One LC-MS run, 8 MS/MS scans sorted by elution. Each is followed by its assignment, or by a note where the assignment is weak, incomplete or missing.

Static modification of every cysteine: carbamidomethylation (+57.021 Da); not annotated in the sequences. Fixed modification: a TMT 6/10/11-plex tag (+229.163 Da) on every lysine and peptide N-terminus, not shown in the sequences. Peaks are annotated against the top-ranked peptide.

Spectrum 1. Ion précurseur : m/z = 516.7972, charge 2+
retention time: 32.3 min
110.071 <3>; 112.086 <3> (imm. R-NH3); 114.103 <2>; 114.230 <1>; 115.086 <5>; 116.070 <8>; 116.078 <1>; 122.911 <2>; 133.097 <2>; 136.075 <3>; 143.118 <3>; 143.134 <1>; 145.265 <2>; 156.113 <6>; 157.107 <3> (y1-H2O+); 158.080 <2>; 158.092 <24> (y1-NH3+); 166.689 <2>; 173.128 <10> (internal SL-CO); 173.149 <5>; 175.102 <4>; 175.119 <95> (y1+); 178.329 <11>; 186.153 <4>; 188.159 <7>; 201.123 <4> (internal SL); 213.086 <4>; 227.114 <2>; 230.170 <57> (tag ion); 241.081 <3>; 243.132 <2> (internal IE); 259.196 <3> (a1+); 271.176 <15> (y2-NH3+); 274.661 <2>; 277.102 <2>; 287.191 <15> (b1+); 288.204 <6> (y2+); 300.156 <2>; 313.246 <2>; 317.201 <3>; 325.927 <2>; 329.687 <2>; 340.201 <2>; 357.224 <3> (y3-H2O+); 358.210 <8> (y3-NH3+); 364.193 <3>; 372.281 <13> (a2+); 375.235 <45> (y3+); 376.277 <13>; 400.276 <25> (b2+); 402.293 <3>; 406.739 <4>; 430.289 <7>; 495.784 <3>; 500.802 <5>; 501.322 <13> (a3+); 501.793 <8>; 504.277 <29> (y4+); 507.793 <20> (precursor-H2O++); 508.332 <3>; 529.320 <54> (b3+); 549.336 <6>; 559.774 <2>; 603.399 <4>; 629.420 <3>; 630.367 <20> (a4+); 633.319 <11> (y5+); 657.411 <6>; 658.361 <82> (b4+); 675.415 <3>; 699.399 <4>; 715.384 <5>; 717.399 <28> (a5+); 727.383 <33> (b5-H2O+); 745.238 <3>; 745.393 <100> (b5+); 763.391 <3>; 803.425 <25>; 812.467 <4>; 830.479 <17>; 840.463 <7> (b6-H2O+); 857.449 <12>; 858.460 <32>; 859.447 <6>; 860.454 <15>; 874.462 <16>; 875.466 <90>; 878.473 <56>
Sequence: GIEESLR
Est. probability: 85%

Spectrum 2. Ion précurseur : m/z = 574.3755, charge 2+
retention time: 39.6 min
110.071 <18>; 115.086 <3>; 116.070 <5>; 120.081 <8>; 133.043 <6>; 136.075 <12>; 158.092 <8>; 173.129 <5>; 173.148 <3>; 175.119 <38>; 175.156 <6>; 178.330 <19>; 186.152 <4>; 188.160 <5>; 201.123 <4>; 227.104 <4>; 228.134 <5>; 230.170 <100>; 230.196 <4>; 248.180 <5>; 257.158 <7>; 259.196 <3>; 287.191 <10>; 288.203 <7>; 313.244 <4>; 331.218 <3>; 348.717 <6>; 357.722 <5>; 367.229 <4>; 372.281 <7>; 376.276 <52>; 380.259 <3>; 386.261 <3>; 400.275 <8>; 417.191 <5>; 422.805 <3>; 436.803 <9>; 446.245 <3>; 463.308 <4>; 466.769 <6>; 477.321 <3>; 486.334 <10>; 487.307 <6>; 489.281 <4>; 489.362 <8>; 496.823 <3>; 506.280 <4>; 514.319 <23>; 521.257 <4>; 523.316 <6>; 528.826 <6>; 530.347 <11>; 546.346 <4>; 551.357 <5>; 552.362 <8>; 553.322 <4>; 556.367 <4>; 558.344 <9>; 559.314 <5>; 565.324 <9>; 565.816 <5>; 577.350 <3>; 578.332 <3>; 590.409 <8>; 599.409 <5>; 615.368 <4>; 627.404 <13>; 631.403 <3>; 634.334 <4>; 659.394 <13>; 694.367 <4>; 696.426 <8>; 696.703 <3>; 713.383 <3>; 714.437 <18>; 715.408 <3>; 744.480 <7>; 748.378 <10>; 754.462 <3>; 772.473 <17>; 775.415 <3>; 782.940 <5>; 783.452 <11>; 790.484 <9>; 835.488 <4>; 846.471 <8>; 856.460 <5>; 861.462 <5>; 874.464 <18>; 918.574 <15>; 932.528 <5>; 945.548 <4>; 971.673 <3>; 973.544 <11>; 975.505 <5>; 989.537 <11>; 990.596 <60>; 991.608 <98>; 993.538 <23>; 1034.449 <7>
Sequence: none found
Part of the spectrum fits: GINLSCVR, 2+, precursor 574.33. Ions: 175.119 y1+; 400.275 b2+; 514.319 b3+; 627.404 b4+; 634.334 y5+; 714.437 b5+; 748.378 y6+; 861.462 y7+; 874.464 b6+

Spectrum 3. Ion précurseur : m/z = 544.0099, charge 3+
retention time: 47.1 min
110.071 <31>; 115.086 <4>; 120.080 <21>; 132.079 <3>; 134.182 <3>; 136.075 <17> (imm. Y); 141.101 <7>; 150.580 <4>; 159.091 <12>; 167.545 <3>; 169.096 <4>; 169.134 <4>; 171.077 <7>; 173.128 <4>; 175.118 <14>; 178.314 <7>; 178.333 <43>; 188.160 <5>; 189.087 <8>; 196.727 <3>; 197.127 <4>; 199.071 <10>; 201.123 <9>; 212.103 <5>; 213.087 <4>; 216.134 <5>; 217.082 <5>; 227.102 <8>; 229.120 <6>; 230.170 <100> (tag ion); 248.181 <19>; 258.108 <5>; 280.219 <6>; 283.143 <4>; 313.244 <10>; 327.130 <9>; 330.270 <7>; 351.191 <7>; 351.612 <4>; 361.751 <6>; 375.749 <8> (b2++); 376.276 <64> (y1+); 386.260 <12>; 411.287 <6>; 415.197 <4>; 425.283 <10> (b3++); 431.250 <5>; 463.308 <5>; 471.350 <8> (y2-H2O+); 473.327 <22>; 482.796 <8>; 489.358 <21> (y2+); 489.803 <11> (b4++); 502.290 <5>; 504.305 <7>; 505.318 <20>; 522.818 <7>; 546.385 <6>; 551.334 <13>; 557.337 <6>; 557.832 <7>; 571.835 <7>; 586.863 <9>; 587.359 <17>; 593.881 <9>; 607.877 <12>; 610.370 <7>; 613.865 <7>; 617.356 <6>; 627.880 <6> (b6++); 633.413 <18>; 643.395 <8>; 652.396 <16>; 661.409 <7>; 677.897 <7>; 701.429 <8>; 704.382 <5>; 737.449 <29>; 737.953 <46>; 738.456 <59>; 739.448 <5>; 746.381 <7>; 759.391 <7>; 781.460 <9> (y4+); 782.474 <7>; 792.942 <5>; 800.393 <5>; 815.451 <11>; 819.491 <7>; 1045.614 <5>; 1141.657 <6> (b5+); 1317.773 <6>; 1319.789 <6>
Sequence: KYVEYLK
Est. probability: 55%

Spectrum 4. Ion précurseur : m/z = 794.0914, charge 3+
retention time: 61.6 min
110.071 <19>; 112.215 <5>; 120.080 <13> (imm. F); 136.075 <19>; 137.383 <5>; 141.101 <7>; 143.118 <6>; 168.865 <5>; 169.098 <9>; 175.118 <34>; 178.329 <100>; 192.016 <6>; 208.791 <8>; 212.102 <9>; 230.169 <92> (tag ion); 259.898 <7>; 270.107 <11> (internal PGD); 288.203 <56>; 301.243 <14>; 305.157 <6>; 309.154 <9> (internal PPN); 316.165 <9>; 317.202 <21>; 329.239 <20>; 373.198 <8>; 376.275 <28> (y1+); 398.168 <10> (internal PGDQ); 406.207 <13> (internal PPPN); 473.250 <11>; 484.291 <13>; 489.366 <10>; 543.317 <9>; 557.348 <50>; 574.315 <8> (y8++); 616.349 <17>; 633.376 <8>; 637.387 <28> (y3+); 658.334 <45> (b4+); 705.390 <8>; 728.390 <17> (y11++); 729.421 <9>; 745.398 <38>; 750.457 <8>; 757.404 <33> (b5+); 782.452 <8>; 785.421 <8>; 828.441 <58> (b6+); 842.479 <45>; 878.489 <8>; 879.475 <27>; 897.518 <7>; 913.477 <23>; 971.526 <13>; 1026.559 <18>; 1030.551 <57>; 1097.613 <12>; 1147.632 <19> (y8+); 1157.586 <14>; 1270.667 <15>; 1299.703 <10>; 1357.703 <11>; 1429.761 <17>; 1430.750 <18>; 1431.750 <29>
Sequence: QGQDVAPPPNPGDQIFNK
Est. probability: 90%
Looks chimeric with: VIDPATATSVDLR, 2+, precursor 793.95. Ions: 175.118 y1+; 288.203 y2+; 557.348 b3+; 897.518 b7+; 1030.551 y10+; 1299.703 b11+

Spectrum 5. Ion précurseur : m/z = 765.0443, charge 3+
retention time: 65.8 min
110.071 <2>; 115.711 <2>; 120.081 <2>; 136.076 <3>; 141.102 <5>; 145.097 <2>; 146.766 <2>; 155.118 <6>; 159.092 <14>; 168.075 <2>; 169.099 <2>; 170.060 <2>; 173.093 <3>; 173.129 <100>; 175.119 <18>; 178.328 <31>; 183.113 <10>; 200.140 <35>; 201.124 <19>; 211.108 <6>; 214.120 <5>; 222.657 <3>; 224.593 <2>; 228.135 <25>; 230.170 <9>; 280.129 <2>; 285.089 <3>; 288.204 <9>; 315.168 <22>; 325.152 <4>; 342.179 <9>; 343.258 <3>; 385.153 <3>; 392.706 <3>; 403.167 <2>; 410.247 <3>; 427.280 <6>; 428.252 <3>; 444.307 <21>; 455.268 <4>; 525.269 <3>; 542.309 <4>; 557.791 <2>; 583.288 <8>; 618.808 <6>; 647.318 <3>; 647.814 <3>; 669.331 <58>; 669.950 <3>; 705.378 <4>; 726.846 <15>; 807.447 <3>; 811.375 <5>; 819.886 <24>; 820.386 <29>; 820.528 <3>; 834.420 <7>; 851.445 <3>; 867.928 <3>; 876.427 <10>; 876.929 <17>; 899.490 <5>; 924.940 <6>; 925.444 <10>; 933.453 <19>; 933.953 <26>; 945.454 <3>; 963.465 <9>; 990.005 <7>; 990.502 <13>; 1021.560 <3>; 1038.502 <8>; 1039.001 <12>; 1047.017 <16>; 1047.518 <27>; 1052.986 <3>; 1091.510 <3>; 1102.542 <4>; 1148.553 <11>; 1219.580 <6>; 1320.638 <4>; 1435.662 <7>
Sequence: not identified

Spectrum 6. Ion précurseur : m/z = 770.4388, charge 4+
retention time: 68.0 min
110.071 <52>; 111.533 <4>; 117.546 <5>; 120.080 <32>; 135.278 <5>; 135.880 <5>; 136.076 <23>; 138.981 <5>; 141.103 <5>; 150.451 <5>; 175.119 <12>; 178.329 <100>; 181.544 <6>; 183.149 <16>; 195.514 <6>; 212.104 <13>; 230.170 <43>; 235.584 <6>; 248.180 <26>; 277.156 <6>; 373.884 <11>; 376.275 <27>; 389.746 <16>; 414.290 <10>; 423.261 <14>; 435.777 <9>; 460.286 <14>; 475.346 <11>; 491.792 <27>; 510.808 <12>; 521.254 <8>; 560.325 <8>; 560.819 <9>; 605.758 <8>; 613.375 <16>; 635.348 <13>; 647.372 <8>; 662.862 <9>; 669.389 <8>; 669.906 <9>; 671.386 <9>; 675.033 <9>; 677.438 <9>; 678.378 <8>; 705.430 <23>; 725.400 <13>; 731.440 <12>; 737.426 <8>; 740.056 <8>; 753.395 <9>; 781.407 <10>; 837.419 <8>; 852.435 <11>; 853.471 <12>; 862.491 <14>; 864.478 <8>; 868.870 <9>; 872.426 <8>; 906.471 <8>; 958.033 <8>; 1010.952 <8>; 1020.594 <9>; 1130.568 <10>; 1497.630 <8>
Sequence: none found

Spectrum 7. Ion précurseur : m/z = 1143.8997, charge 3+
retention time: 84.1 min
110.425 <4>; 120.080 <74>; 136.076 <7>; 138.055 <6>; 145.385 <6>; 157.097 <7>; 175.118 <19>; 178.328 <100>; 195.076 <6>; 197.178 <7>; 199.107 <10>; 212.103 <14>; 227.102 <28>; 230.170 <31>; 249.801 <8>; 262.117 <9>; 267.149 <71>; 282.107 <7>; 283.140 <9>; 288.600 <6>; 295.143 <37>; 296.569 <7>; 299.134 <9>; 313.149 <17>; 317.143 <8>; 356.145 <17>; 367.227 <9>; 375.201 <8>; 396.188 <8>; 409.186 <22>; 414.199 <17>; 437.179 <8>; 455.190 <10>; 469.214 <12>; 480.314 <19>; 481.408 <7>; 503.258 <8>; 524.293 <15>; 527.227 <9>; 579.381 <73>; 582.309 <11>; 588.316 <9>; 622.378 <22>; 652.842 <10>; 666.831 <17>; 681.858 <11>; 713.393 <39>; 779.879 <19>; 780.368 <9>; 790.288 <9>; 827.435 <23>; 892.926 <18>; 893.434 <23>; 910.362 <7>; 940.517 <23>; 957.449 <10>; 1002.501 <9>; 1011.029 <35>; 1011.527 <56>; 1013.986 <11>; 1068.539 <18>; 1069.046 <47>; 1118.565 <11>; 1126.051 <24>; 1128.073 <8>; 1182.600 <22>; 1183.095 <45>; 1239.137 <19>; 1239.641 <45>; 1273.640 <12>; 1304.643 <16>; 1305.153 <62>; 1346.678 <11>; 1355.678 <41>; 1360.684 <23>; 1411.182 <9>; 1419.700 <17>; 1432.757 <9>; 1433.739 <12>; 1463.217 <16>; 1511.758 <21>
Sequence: no confident match

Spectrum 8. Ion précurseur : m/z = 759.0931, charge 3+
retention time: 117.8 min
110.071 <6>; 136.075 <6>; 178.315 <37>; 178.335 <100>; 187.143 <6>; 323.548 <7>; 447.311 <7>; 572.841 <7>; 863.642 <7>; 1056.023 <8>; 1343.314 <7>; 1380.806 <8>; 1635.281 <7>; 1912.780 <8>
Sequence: unknown

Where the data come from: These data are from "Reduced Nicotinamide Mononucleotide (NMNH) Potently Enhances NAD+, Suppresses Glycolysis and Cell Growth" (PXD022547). The sample was obtained from Homo sapiens. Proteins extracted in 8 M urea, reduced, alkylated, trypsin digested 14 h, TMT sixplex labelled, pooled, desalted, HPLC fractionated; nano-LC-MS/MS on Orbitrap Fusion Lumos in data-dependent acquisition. Experimental condition: material: cultured cells. Digestion enzyme: trypsin. Instrument used: Orbitrap Fusion Lumos. Fragmentation used: HCD.